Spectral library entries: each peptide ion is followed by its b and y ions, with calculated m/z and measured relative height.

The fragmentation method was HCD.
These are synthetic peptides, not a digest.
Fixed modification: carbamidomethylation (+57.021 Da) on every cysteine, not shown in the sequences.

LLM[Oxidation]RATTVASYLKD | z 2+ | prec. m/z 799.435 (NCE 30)
[134.045, 9.6] = y1+|[227.175, 7.3] = b2+|[262.140, 100.0] = y2+|[375.224, 35.9] = y3+|[487.279, 12.4] = b9++
[530.795, 19.1] = b10++|[538.287, 9.7] = y4+|[612.326, 8.7] = b11++|[625.319, 11.1] = y5+|[732.916, 9.9] = b13++
[803.444, 12.6] = b7+|[902.513, 13.3] = b8+|[973.550, 22.8] = b9+|[1060.582, 30.1] = b10+|[1223.645, 58.7] = b11+
[1224.658, 21.5] = y11+|[1336.729, 75.1] = b12+

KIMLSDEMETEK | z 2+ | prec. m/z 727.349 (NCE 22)
[147.113, 14.2] = y1+|[242.186, 30.0] = b2+|[276.155, 7.4] = y2+|[373.227, 17.7] = b3+|[377.203, 16.1] = y3+
[486.311, 26.1] = b4+|[506.246, 4.5] = y4+|[573.343, 7.3] = b5+|[606.760, 3.5] = y10++|[637.286, 11.2] = y5+
[654.297, 1.8] = b11++|[663.302, 8.5] = y11++|[688.370, 18.5] = b6+|[766.329, 18.6] = y6+|[817.412, 6.8] = b7+
[881.356, 16.2] = y7+|[948.453, 3.4] = b8+|[968.388, 55.8] = y8+|[1077.495, 12.2] = b9+|[1081.472, 38.5] = y9+
[1178.543, 7.3] = b10+|[1212.512, 100.0] = y10+|[1307.586, 11.6] = b11+|[1325.596, 48.9] = y11+

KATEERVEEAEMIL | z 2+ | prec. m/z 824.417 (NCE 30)
[132.102, 9.0] = y1+|[200.139, 4.9] = b2+|[245.186, 11.4] = y2+|[536.767, 3.9] = b9++|[572.286, 13.8] = b10++
[636.807, 96.6] = b11++|[702.327, 100.0] = b12++|[758.869, 39.4] = b13++|[814.442, 3.5] = b7+|[943.484, 4.8] = b8+
[1072.527, 4.5] = b9+|[1143.564, 6.2] = b10+|[1272.607, 18.2] = b11+|[1403.647, 15.4] = b12+

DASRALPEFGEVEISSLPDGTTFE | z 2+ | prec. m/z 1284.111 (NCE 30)
[148.060, 1.7] = y1+|[295.129, 6.8] = y2+|[396.177, 4.0] = y3+|[430.204, 2.9] = b4+|[501.242, 5.3] = b5+
[614.326, 41.7] = b6+|[701.336, 9.8] = b13++|[711.378, 2.5] = b7+|[757.878, 3.9] = b14++|[766.325, 100.0] = y7+
[840.421, 7.5] = b8+|[879.409, 10.0] = y8+|[987.489, 9.6] = b9+|[1173.553, 10.3] = b11+|[1272.622, 8.9] = b12+
[1401.664, 7.4] = b13+|[1514.749, 5.8] = b14+

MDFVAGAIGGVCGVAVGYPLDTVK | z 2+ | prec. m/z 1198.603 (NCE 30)
[147.113, 2.4] = y1+|[246.181, 2.5] = y2+|[247.075, 16.0] = b2+|[347.229, 9.3] = y3+|[394.143, 32.0] = b3+
[462.256, 8.4] = y4+|[493.212, 10.5] = b4+|[564.249, 3.6] = b5+|[621.270, 4.6] = b6+|[672.393, 100.0] = y6+
[692.307, 33.3] = b7+|[805.391, 8.3] = b8+|[835.456, 15.1] = y7+|[862.413, 4.3] = b9+|[892.477, 65.2] = y8+
[919.434, 5.0] = b10+|[991.546, 21.9] = y9+|[1062.583, 37.1] = y10+|[1161.651, 3.7] = y11+|[1218.673, 16.5] = y12+
[1378.703, 29.5] = y13+|[1534.793, 13.8] = y15+|[1591.815, 45.5] = y16+|[1704.899, 12.9] = y17+|[1832.958, 4.7] = y19+

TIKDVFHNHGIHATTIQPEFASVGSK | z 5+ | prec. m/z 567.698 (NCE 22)
[147.113, 0.5] = y1+|[215.139, 1.2] = b2+|[234.145, 0.5] = y2+|[239.137, 0.8] = y5++|[274.656, 1.0] = y6++
[291.166, 3.6] = y3+|[348.190, 7.8] = y7++|[390.235, 2.6] = y4+|[458.261, 0.4] = b4+|[461.237, 48.2] = y9++
[477.267, 11.0] = y5+|[490.925, 0.3] = b13+++|[524.607, 1.5] = b14+++|[524.939, 1.5] = y15+++|[525.267, 1.6] = y10++
[546.783, 0.4] = b9++|[548.304, 20.1] = y6+|[558.290, 24.1] = b15+++|[581.641, 2.4] = y17+++|[595.985, 19.3] = b16+++
[627.327, 2.2] = y18+++|[631.836, 0.6] = b11++|[632.333, 1.1] = y12++|[638.671, 100.0] = b17+++|[665.341, 0.6] = y19+++
[671.022, 1.3] = b18+++|[695.372, 46.2] = y7+|[700.365, 1.1] = b12++|[714.036, 12.3] = b19+++|[718.375, 0.4] = y14++
[735.884, 0.6] = b13++|[763.059, 0.7] = b20+++|[786.408, 1.7] = b14++|[786.738, 0.3] = b21+++|[786.904, 1.4] = y15++
[824.415, 2.7] = y8+|[836.931, 3.2] = b15++|[893.473, 8.7] = b16++|[921.468, 18.6] = y9+|[957.503, 5.5] = b17++
[1070.550, 0.4] = b19++